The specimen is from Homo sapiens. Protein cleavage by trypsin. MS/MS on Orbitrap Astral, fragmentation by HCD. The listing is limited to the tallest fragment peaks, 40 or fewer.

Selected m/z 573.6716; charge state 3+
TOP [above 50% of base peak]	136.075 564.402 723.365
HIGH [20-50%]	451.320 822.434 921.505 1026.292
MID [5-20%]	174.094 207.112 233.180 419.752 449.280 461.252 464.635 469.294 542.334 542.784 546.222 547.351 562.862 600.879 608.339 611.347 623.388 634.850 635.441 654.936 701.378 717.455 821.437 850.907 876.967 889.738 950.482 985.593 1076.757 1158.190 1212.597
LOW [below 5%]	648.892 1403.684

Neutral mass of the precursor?
1717.993 Da, calculated as (m/z − 1.00728) × 3.

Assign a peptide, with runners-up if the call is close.
[TMTpro]-TAMDVVYALK[TMTpro]
Confidence in the match: very high, 99%

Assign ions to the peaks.
- 136.08: imm Y
- 451.32: y1
- 564.40: y2
- 608.34: b3
- 635.44: y3
- 723.37: b4
- 822.43: b5
- 921.51: b6